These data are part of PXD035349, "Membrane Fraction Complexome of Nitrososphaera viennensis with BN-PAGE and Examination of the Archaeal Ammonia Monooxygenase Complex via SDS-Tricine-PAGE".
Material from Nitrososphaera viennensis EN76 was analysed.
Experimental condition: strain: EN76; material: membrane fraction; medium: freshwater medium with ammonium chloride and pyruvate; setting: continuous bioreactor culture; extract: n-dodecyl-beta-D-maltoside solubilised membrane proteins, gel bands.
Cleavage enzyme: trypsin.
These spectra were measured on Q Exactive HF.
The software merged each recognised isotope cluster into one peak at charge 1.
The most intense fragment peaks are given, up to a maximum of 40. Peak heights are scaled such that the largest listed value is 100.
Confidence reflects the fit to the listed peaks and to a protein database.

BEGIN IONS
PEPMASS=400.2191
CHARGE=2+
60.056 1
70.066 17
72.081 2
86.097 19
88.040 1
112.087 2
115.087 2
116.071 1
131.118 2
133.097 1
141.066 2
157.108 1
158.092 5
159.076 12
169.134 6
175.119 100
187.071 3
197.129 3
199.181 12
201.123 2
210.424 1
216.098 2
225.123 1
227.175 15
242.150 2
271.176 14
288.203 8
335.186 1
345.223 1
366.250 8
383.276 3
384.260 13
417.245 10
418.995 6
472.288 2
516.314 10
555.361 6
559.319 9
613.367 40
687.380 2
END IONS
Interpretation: DAPVEIR [99%]
Mods: none; Theoretical neutral mass: 798.4236 Da; Explained intensity: 73%; Bonds covered: 5 of 6; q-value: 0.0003; Precursor neutral mass: 798.424 Da
What each peak is: 175.119 -> y1 | 288.203 -> y2 | 417.245 -> y3 | 516.314 -> y4 | 613.367 -> y5 | 187.071 -> b2 | 157.108 -> y1-H2O | 158.092 -> y1-NH3 | 271.176 -> y2-NH3 | 88.040 -> a1 | 159.076 -> a2 | 169.134 -> int(PV-CO) | 197.129 -> int(PV) | 70.066 -> Imm-P | 72.081 -> Imm-V | 86.097 -> Imm-L/I | 112.087 -> Imm-R-NH3